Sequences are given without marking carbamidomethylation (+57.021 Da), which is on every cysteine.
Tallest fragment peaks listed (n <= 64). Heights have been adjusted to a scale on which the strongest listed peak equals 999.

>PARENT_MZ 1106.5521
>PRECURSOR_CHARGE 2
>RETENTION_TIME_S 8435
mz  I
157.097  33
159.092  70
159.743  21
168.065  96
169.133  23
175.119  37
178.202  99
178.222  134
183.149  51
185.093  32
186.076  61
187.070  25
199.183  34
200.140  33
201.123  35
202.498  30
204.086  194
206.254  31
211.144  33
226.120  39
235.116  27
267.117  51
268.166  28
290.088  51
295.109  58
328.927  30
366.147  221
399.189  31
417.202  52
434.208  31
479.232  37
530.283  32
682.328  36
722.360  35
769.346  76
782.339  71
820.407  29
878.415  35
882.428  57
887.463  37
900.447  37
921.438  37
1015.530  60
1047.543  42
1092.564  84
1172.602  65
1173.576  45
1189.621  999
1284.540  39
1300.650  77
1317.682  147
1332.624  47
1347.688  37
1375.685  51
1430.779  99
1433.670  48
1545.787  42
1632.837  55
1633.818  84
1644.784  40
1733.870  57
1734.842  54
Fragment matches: no ion series assigned
Peptide matches: none found
Neutral mass: 2211.090 Da

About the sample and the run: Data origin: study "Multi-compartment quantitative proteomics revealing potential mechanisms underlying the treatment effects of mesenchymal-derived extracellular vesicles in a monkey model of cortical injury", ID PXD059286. Origin (species): Macaca mulatta. Peptides were produced with trypsin as the protease. Spectra were acquired by HCD fragmentation; the instrument was Orbitrap Fusion Lumos.